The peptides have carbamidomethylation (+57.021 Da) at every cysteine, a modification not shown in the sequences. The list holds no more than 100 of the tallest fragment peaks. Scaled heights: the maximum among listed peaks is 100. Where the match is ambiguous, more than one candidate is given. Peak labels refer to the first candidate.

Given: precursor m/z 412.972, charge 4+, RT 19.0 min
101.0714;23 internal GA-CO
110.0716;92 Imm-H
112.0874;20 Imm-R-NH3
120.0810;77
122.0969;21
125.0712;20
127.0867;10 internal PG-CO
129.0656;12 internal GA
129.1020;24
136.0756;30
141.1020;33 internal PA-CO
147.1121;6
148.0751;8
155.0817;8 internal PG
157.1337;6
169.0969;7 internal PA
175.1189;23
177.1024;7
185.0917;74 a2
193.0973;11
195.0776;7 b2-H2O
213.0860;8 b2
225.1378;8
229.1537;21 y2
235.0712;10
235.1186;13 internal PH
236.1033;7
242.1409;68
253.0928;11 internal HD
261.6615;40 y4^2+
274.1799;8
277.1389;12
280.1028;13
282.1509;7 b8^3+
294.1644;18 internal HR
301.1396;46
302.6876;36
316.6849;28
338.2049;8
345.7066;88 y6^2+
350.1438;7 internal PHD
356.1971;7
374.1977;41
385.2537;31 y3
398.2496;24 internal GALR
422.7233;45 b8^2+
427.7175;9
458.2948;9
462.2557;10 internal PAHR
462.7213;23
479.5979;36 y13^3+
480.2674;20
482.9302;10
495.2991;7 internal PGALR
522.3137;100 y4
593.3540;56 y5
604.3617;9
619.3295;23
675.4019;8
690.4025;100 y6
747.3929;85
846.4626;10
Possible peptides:
1) DPGALRPHDPAHRPL, very high
PTMs: none
Chemical formula: C72H113N25O20
Matched intensity: 55%
Backbone bonds with an ion: 7 of 14
Protein: Extracellular serine/threonine protein kinase FAM20C (FAM20C, Q8IXL6)
Protein positions: 125-139
Organism: Homo sapiens

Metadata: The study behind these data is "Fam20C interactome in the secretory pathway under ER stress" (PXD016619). Taxonomy: Homo sapiens. Recorded for this sample: strain: HepG2; material: cells; genotype: FLAG-tagged Fam20C overexpression; extract: anti-FLAG immunoprecipitation, in-gel digest. Digest: trypsin. Instrument: Q Exactive, HCD.